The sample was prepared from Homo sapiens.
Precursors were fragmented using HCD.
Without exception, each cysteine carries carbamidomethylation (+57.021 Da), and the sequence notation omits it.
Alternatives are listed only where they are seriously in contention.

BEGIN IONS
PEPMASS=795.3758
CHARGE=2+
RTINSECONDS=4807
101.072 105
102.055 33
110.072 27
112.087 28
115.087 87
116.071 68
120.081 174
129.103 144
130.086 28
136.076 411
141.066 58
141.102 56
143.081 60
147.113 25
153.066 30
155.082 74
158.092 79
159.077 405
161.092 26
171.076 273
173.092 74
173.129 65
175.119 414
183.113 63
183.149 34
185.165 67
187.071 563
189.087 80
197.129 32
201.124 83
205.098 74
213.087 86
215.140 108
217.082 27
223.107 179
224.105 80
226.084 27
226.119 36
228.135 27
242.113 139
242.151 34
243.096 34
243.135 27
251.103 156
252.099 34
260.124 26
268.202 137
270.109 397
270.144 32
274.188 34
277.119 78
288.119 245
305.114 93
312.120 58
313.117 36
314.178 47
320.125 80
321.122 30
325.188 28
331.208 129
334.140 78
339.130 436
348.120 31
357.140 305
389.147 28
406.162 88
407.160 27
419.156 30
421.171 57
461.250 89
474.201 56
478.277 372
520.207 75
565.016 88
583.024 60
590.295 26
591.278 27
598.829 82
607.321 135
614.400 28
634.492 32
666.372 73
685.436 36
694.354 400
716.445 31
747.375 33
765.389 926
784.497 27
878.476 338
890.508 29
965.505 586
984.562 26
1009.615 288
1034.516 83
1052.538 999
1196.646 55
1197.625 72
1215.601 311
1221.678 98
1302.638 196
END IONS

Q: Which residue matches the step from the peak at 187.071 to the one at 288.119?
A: gap=101.048; residue=threonine (T); residue mass=101.048

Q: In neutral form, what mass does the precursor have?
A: First m/z − 1.00728, then × 2: 1588.737 Da.

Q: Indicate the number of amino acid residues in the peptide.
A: A total of 15 residues.

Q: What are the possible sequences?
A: DATSYSSIASEFGVR
Posterior probability: 0.99

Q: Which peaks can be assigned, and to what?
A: 175.12 y1; 274.19 y2; 331.21 y3; 478.28 y4; 607.32 y5; 694.35 y6; 765.39 y7; 878.48 y8; 965.51 y9; 1052.54 y10; 1215.60 y11; 1302.64 y12; 187.07 b2; 288.12 b3; 158.09 y1-NH3; 461.25 y4-NH3; 590.30 y5-NH3; 747.38 y7-H2O; 270.11 b3-H2O; 357.14 b4-H2O; 520.21 b5-H2O; 159.08 a2; 260.12 a3; 155.08 int(AT-H2O); 161.09 int(TS-CO); 171.08 int(TS-H2O); 173.09 int(AT); 173.13 int(SI-CO); 183.11 int(SI-H2O); 189.09 int(TS); 201.12 int(SI); 205.10 int(FG); 217.08 int(SE); 223.11 int(SY-CO); 251.10 int(SY); 277.12 int(EF); 334.14 int(EFG); 421.17 int(SEFG); 102.06 imm(E); 112.09 imm(R-NH3); 120.08 imm(F); 136.08 imm(Y)

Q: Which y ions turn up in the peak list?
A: y1, y2, y3, y4, y5, y6, y7, y8, y9, y10, y11 and y12.

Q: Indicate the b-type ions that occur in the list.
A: b2 and b3.

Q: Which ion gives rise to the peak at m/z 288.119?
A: The ion at m/z 288.119 is b3, corresponding to the first 3 residues (DAT), charge 1+.